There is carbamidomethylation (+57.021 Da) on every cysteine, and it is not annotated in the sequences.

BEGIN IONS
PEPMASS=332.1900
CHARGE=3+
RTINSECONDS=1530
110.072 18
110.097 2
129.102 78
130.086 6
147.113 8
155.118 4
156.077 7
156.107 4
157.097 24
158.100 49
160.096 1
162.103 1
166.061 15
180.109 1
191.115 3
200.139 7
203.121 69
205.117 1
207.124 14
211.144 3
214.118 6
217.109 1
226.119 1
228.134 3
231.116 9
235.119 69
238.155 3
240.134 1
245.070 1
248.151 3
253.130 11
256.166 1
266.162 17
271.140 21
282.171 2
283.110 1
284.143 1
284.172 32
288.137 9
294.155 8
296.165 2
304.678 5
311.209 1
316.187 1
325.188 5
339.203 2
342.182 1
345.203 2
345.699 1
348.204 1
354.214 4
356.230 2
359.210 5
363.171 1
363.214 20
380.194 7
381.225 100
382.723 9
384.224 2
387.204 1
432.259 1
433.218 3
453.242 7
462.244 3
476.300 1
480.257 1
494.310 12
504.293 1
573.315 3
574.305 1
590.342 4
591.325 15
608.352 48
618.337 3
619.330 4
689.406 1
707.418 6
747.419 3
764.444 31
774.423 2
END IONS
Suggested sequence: MVGVNLPHK
Estimated probability: 99%
Mods: none; Formula: C44H75N13O11S; Mass error: +5.2 ppm; Explained intensity: 80%; Bonds covered: 8 of 8
Peaks accounted for: 381.23: y3, 129.10: y1-H2O, 235.12: int(PH), 203.12: a2, 608.35: y5, 284.17: y2, 764.44: y7, 157.10: int(VG), 271.14: int(GVN), 363.21: y3-H2O, 110.07: imm(H), 266.16: y2-H2O, 591.33: y5-NH3, 207.12: int(PH-CO), 494.31: y4, 382.72: y7 2+, 288.14: b3, 231.12: b2, 147.11: y1, 200.14: int(NL-CO), 707.42: y6, 130.09: y1-NH3, 214.12: int(VN), 325.19: int(NLP), 304.68: y5 2+, 359.21: a4, 354.21: y6 2+, 747.42: y7-NH3, 462.24: int(NLPH), 228.13: int(NL), 211.14: int(LP), 191.12: y3 2+, 296.17: y5-NH3 2+, 384.22: int(GVNL), 256.17: int(VGV), 476.30: y4-H2O, 432.26: y8 2+, 348.20: int(LPH), 345.70: y6-NH3 2+, 387.20: b4

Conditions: The material is from Homo sapiens. Fragmented by HCD.